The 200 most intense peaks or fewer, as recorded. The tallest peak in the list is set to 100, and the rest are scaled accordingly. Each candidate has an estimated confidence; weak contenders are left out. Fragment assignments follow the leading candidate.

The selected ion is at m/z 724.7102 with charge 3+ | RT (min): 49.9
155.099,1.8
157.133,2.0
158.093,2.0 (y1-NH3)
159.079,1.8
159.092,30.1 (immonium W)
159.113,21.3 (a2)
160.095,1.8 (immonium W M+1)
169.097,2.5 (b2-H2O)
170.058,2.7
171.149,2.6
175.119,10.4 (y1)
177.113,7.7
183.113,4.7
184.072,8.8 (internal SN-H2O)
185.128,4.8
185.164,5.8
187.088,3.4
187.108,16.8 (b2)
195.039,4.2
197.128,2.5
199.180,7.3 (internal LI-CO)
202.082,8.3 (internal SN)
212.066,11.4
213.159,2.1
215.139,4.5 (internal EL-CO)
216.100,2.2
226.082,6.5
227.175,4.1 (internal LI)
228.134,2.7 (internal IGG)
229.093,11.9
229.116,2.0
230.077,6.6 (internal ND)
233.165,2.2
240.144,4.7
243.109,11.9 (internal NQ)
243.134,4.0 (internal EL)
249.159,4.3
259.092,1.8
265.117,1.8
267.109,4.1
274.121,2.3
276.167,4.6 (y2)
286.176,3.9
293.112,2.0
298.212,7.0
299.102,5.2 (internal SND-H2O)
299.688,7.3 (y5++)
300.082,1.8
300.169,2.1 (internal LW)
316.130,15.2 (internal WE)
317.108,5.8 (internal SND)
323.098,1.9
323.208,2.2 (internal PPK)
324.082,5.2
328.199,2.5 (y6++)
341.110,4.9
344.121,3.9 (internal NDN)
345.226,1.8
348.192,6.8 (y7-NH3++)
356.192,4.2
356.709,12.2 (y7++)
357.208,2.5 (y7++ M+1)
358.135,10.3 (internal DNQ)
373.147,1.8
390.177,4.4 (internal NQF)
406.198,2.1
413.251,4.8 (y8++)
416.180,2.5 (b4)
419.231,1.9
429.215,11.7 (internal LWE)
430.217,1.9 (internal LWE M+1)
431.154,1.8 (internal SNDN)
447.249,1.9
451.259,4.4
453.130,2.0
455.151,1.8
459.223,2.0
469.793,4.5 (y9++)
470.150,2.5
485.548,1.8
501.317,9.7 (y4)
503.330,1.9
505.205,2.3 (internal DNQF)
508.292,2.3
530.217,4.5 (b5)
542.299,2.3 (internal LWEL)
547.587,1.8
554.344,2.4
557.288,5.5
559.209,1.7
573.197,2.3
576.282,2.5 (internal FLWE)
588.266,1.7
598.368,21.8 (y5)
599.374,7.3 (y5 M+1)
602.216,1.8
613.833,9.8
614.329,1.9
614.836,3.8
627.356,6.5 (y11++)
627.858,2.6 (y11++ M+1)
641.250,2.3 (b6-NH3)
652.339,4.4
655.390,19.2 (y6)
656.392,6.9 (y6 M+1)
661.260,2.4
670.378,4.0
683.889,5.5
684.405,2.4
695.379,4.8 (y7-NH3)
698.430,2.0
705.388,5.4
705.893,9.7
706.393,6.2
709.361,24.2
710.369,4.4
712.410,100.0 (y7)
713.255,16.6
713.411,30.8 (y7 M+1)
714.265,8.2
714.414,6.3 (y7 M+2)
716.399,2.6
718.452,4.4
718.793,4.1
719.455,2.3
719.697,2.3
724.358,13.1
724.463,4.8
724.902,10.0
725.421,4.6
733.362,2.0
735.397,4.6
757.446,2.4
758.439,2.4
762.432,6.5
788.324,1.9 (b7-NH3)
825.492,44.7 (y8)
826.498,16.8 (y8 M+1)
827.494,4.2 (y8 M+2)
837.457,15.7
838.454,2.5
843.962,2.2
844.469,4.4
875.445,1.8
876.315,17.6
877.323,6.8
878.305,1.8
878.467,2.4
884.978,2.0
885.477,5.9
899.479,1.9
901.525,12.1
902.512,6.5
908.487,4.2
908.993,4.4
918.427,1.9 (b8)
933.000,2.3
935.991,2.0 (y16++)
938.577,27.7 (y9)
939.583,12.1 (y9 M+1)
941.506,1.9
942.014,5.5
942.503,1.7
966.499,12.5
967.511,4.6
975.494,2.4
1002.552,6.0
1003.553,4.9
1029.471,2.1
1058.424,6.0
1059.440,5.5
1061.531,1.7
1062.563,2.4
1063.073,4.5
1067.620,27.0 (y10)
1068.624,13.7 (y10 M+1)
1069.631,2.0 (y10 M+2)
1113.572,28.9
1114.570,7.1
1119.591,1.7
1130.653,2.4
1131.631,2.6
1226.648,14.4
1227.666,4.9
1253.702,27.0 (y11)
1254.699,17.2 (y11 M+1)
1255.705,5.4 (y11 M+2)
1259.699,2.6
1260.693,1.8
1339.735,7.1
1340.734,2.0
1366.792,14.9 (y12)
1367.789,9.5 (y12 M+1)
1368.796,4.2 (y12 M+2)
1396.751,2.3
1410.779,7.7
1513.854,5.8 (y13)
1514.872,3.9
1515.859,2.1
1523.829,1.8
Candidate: VSNDNQFLWELIGGPPKTR selected as M+1
Match probability: 0.65
Lower-ranked matches: VSNDNQ(+0.98)FLWELIGGPPKTR (0.10); VSNDN(+0.98)QFLWELIGGPPKTR (0.10); other (0.15)
From protein: Thrombospondin-2 (THBS2, P35442); Position in protein: 297-315; Measured neutral mass: 2171.109 Da (M+1 peak)

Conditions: The origin of the sample is Homo sapiens. Conditions of this sample: strain: primary adipose-derived stem cells; medium: StemPro E8 serum- and albumin-free medium; time: 24 h preconditioning; method: nanoUPLC C18 reversed phase, Q Exactive Plus, positive mode, label-free. Proteolysis was carried out with trypsin. The fragmentation method was HCD.